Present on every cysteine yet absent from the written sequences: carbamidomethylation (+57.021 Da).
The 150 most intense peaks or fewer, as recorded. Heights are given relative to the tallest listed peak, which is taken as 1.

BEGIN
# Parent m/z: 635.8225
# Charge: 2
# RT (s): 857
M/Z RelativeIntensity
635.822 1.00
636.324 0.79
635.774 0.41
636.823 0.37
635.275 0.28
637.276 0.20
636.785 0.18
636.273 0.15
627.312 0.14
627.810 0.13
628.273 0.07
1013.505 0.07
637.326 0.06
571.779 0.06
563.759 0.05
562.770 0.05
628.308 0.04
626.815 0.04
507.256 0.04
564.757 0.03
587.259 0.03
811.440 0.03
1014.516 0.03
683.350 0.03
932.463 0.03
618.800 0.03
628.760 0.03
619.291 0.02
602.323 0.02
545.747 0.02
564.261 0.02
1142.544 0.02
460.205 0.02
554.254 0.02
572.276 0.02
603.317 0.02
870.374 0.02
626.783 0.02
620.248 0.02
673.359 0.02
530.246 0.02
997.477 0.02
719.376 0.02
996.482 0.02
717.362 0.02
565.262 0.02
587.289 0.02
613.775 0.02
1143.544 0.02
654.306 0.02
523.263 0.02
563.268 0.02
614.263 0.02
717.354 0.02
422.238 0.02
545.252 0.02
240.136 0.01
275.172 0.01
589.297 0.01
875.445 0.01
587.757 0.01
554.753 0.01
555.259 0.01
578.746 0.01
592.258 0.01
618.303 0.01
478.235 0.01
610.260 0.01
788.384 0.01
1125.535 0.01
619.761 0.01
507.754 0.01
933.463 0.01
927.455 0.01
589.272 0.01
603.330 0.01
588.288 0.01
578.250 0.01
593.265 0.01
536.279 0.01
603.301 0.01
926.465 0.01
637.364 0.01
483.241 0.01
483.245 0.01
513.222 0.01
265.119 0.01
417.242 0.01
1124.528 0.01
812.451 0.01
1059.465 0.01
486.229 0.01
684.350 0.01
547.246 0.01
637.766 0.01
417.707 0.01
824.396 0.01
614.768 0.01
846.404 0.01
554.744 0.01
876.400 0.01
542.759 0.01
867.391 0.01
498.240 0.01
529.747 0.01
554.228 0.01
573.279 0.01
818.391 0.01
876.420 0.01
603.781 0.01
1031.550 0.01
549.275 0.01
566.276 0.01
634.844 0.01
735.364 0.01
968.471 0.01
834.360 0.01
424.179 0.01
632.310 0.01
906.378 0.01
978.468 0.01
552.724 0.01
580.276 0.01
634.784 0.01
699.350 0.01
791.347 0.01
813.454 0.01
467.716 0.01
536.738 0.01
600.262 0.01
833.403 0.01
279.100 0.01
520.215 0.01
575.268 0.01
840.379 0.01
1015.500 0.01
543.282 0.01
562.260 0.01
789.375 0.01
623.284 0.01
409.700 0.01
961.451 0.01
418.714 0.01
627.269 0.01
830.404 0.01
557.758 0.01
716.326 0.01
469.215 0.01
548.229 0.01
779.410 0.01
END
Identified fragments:
prec^2	635.82
prec^2+i	636.32
prec^2+2i	636.82
prec-NH3^2	627.31
prec-NH3^2+i	627.81
y8	1013.51
prec^2+3i	637.33
y9^2	571.78
b9^2	562.77
prec-NH3^2+2i	628.31
prec-H2O^2	626.82
y8^2	507.26
y6	811.44
y8+i	1014.52
y5	683.35
y9	1142.54
b4	460.21
b9-NH3^2	554.25
y9^2+i	572.28
b8+i	997.48
b8	996.48
y9+i	1143.54
b9^2+i	563.27
b6-H2O	717.35
y3	422.24
b2-H2O	240.14
y2	275.17
b9-NH3^2+i	554.75
b9-NH3^2+2i	555.26
y9-NH3	1125.54
y8^2+i	507.75
y4	536.28
y7	926.47
b9	1124.53
y6+i	812.45
y5+i	684.35
y8-H2O^2	498.24
b6	735.36
b8-H2O	978.47
y6+2i	813.45
Best candidate: KESDKFNFQK - 99%
Monoisotopic mass: 1269.6354 Da | Backbone bonds with an ion: 9 of 9 | Neutral mass: 1269.630 Da | Order not fixed by the main ion series: none

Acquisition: The specimen is from Flavobacterium sp. F52. Cultures harvested at mid-late growth, lysed by boiling in LDS buffer, single SDS-PAGE gel band excised, reduced/alkylated, trypsin digested; nanoLC-ESI-MS/MS on Orbitrap Fusion, 60 min gradient, 25 cm column; MaxQuant LFQ. Conditions of this sample: strain: DSM2064 (UW101); material: whole cells; medium: minimal A medium with xyloglucan. Digestion was done with trypsin. Which instrument? Orbitrap Fusion.